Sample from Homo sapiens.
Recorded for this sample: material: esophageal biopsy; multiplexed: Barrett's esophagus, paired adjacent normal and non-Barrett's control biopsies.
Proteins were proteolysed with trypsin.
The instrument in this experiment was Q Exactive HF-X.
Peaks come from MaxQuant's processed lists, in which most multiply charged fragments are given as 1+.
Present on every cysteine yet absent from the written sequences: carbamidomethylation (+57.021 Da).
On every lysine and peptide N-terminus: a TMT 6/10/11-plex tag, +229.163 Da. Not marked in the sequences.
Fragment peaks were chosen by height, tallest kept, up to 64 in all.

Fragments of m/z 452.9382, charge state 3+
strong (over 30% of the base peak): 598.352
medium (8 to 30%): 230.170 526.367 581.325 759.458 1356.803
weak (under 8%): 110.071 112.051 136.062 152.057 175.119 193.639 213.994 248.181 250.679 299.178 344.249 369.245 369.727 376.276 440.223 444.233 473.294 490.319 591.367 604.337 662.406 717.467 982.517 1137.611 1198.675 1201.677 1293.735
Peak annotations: y1 +K 376.276, y2 +N 490.319, y3 +T 591.367, y4 +A 662.406, y5 +P 759.458, b1++ +R 193.639, b3 +PD 598.352, y2-NH3 473.294, b3-NH3 581.325, precursor 1356.803, intact tag 230.170
Proposed sequence: RPDPATNK (confidence 0.99)
Mods: only the fixed ones
Chemical formula: C53[13C]8H103N15[15N]2O17
Monoisotopic mass: 1355.7927 Da
Mass error: +0.1 ppm
Share of listed intensity explained: 70%
Bonds covered: 6 of 7
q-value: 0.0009